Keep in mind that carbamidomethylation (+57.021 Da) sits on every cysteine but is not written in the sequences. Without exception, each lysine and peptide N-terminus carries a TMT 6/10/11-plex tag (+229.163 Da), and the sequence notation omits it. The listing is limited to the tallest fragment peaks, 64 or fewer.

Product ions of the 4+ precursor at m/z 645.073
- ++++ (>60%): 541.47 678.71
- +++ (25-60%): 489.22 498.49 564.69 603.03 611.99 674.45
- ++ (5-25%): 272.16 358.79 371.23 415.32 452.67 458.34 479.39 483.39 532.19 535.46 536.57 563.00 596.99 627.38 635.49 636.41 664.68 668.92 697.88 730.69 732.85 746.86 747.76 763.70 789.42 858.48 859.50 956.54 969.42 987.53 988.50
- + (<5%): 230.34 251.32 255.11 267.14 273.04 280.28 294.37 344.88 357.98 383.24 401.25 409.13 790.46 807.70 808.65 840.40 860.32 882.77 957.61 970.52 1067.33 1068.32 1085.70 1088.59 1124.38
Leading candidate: KEIQNGNLHES(ph)DSESVPR
Confidence: 0.98
Not ruled out: n/a
Mods: phosphorylation on S11
Molecular formula: C99[13C]8H176N29[15N]2O40P
Share of listed intensity explained: 60%
Bond coverage: 11 of 17
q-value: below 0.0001
Protein's organism: Homo sapiens
Measured neutral mass: 2576.263 Da
Stretches of unproven order: K1-E2, Q4-N5, G6-L8, S13-E14, P17-R18
Fragment matches:
678.71: b8 2+
603.03: b12-H3PO4 3+ or y10-H2O 2+
564.69: b11-H3PO4 3+ or b6 2+
498.49: b9 3+
674.45: y6
611.99: y10 2+
858.48: y8-H3PO4
635.49: b12 3+
458.34: y4
664.68: y17 3+ or b13 3+
272.16: y2
563.00: y10-H3PO4 2+
415.32: b3 2+
358.79: b2 2+
789.42: y7
536.57: b5 2+
746.86: b9 2+
859.50: y8-H3PO4 isotope
956.54: y8
371.23: y3
790.46: y7 isotope
255.11: y2-NH3
882.77: y16-H3PO4 2+
1085.70: y9

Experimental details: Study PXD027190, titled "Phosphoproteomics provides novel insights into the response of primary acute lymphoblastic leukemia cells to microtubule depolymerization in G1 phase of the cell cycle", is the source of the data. Sample species: Homo sapiens. Conditions of this sample: strain: ALL-5 primary acute lymphoblastic leukemia cells; material: cells (G1 phase, elutriated); health: acute lymphoblastic leukemia; medium: Iscove's Modified Dulbecco's Medium with supplements; extract: phosphopeptide enriched (TiO2 and Fe-NTA). The proteins were cleaved with trypsin. Tandem mass spectra were obtained on Orbitrap Fusion Lumos. The fragment scans are low resolution (about ±0.5 m/z).